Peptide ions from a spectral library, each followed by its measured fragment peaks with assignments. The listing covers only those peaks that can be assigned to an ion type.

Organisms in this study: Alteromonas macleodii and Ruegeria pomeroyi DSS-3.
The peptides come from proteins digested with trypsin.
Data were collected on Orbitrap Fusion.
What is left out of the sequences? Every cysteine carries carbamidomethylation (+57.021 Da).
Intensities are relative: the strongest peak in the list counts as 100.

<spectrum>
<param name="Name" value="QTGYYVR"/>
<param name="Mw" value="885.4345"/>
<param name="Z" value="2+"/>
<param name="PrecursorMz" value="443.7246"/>
<m_z>158.092 175.119 193.097 202.119 212.103 213.087 221.091 230.113 235.144 257.161 263.139 269.126 274.187 300.660 384.155 420.224 432.186 433.172 434.719 437.251 595.245 600.313 657.334 740.372 758.382</m_z>
<intensity>10 64 30 6 17 9 4 4 10 13 6 3 34 3 8 9 6 5 53 100 8 23 99 4 21</intensity>
<ion>"y1-NH3" "y1" "internal GY-CO" "a2" "b2-H2O" "b2-NH3" "internal GY" "b2" "internal YV-CO" "y2-NH3" "internal YV" "b3-H2O" "y2" "y4^2" "internal GYY" "y3-NH3" "b4-H2O" "b4-NH3" "p-H2O^2" "y3" "b5-H2O" "y4" "y5" "y6-H2O" "y6"</ion>
</spectrum>
ID confidence: 0.99

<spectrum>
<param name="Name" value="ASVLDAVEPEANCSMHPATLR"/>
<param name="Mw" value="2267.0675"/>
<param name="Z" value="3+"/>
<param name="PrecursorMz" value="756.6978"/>
<m_z>159.077 159.112 171.113 175.119 185.165 187.071 187.108 187.145 199.108 201.123 213.160 215.139 227.102 229.118 240.134 258.145 286.139 298.138 300.155 328.187 371.229 389.251 468.246 557.343 629.295 694.402 733.835 742.340 797.856 806.861 825.437 912.470 1072.487 1186.551 1257.591 1386.626 1483.679</m_z>
<intensity>18 15 9 41 15 19 11 9 14 15 10 35 20 23 72 34 17 17 32 10 9 13 22 100 13 32 11 83 19 10 12 20 16 20 16 8 32</intensity>
<ion>"b2" "internal SV-CO" "internal AV" "y1" "internal VL-CO" "internal DA" "internal SV" "internal TL-CO" "internal EP-CO" "internal LD-CO" "internal VL" "internal TL" "internal EP" "internal LD" "b3-H2O" "b3" "internal DAV" "internal PEA" "internal LDA" "internal VLD" "b4" "y3" "b5-H2O" "y5" "y11^2" "y6" "y13-NH3^2" "y13^2" "y14-H2O^2" "y14^2" "y7" "y8" "y9" "y10" "y11" "y12" "y13"</ion>
</spectrum>
ID confidence: 0.99

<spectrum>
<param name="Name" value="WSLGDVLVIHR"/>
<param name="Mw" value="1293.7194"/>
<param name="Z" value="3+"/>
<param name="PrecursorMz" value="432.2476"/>
<m_z>159.092 173.128 175.119 185.164 201.123 213.159 272.124 295.151 312.178 373.172 385.207 408.240 425.260 524.330 637.413 736.480 908.528</m_z>
<intensity>99 50 73 14 10 6 7 11 46 9 8 8 98 100 66 11 31</intensity>
<ion>"imm. W" "internal SL-CO" "y1" "internal VL-CO" "internal SL" "internal VL" "internal GDV" "y2-NH3" "y2" "internal SLGD" "internal LGDV" "y3-NH3" "y3" "y4" "y5" "y6" "y8"</ion>
</spectrum>
ID confidence: 0.99

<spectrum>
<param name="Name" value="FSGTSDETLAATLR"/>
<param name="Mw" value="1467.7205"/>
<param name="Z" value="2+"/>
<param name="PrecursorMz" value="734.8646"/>
<m_z>158.092 159.076 175.119 187.144 197.128 207.112 215.138 217.097 228.098 235.107 246.107 274.119 288.204 389.249 393.176 460.289 531.324 644.414 745.458 874.498 989.525 1076.559 1177.604 1216.614 1234.626 1321.670</m_z>
<intensity>7 17 71 8 7 60 9 10 9 46 8 32 7 26 7 37 70 49 57 51 68 100 16 9 61 17</intensity>
<ion>"y1-NH3" "internal GT" "y1" "internal TL-CO" "internal TL-H2O" "a2" "internal TL" "b2-H2O" "internal SGT-H2O" "b2" "internal SGT" "b3-H2O" "y2" "y3" "b4" "y4" "y5" "y6" "y7" "y8" "y9" "y10" "y11" "y12-H2O" "y12" "y13"</ion>
</spectrum>
ID confidence: 0.99

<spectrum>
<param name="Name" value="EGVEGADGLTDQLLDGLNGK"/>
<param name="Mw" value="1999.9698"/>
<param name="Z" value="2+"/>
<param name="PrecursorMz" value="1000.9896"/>
<m_z>169.061 171.112 186.124 187.071 201.123 204.134 228.134 229.118 240.098 242.149 244.093 258.108 258.145 268.129 286.139 301.151 318.178 357.175 373.134 454.195 471.258 488.282 525.228 603.310 716.394 829.478 957.535 1072.566 1173.613 1343.715 1458.753 1586.804</m_z>
<intensity>22 10 8 60 18 40 50 18 10 10 9 9 10 48 64 22 62 9 9 29 11 100 26 74 64 21 24 43 64 45 39 34</intensity>
<ion>"b2-H2O" "internal GL" "y2-H2O" "b2" "internal VE-CO" "y2" "internal LN" "internal VE" "internal EGA-H2O" "internal QL" "internal DQ" "internal EGA" "a3" "b3-H2O" "b3" "y3-NH3" "y3" "internal DQL" "internal EGAD" "b5-H2O" "y5-NH3" "y5" "b6-H2O" "y6" "y7" "y8" "y9" "y10" "y11" "y13" "y14" "y16"</ion>
</spectrum>
ID confidence: 0.99